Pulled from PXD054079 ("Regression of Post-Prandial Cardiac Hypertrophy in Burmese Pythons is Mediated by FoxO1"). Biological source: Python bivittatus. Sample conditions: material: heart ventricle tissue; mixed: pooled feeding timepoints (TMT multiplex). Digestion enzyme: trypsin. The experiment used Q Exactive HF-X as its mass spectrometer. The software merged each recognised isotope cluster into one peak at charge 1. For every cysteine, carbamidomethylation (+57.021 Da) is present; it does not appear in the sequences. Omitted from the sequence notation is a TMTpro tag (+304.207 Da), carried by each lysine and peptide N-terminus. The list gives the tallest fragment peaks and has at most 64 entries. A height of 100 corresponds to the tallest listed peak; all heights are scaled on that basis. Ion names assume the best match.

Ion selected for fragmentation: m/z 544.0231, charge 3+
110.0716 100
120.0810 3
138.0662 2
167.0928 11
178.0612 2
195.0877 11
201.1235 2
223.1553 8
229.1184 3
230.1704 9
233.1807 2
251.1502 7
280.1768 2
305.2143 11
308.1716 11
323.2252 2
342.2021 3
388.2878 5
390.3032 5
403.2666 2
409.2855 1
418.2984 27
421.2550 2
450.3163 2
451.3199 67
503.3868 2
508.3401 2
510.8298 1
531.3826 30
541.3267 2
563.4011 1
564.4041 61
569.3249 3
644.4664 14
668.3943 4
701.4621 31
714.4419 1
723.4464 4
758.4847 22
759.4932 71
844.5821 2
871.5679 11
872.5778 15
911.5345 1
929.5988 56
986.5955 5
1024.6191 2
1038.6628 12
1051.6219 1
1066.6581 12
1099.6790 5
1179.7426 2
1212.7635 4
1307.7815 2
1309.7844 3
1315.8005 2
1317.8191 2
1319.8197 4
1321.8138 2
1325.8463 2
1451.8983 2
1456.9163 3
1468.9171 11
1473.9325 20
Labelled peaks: [(451.32, "y1 +K"), (564.40, "y2 +L"), (701.46, "y3 +H"), (758.48, "y4 +G"), (871.57, "y5 +L"), (986.60, "y6 +D"), (1099.68, "y7 +L"), (1212.76, "y8 +L"), (418.30, "b1 +L"), (531.38, "b2 +L"), (644.47, "b3 +L"), (759.49, "b4 +D"), (872.58, "b5 +L"), (929.60, "b6 +G"), (1066.66, "b7 +H"), (1179.74, "b8 +L"), (390.30, "a1"), (503.39, "a2"), (844.58, "a5"), (1038.66, "a7"), (167.09, "GH-CO internal"), (195.09, "GH internal"), (201.12, "LD-CO internal"), (223.16, "HL-CO internal"), (229.12, "LD internal"), (251.15, "HL internal"), (308.17, "LGH internal"), (342.20, "LLD internal"), (421.26, "LGHL internal"), (110.07, "immonium H"), (305.21, "cleaved tag")]
Hits: {"LLLDLGHLK": "99%"}
Modified residues: only the fixed ones; Formula: C64[13C]14H134N14[15N]4O18; Precursor error: +0.0 ppm; Explained intensity: 85%; Source protein: Vacuolar protein sorting-associated protein 13A isoform X1 (VPS13A, A0A9F2R6T9); Species: Python bivittatus